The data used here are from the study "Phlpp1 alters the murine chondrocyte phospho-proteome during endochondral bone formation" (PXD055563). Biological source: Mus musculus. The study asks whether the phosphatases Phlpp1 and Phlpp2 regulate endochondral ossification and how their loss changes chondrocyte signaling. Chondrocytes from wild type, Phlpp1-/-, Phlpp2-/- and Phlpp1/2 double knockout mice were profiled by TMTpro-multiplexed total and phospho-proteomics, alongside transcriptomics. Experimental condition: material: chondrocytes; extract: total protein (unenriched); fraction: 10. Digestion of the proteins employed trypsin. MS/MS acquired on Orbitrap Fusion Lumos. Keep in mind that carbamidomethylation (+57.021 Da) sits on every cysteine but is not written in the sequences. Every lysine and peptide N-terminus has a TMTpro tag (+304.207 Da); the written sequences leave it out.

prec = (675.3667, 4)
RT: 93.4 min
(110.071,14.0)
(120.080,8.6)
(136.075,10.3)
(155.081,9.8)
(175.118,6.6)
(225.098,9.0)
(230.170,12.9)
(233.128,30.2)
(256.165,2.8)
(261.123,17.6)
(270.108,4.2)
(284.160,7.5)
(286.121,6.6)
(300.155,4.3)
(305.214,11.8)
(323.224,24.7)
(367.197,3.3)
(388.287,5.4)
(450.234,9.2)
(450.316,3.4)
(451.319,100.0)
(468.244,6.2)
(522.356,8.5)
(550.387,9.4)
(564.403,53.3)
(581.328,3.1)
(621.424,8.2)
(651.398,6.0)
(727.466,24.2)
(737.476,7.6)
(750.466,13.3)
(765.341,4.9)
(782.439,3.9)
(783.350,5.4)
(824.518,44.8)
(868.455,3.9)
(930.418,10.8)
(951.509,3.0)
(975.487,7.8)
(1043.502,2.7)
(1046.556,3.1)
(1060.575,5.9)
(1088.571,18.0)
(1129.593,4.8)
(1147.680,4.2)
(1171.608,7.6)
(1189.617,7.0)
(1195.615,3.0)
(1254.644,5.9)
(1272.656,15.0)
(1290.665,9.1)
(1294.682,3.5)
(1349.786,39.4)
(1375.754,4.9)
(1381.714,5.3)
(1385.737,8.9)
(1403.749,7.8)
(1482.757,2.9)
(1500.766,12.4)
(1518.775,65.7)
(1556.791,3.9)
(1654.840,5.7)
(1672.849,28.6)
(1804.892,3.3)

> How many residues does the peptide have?
It has 19 residues.

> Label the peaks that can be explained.
- 110.071: H immonium
- 136.075: Y immonium
- 155.081: int(PG)
- 233.128: int(PY-CO)
- 261.123: int(PY)
- 270.108: int(DPG)
- 286.121: int(PGM)
- 305.214: cleaved tag
- 451.319: y1+
- 564.403: y2+
- 727.466: y3+
- 824.518: y4+
- 975.487: b6+
- 1060.575: a7+
- 1088.571: b7+
- 1171.608: b8-H2O+
- 1189.617: b8+
- 1272.656: b9-H2O+
- 1290.665: b9+
- 1375.754: a10+
- 1385.737: b10-H2O+
- 1403.749: b10+
- 1500.766: b11-H2O+
- 1518.775: b11+
- 1654.840: b13-H2O+
- 1672.849: b13+

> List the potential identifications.
#1 HSVESMITTLDPGMAPYIK	very high, 99%

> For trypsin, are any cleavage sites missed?
It has none.

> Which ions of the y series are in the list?
y1, y2, y3 and y4.

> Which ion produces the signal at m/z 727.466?
The ion y3+ accounts for m/z 727.466: the last 3 residues (YIK), charge 1+.

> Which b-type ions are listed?
b6, b7, b8, b9, b10, b11 and b13.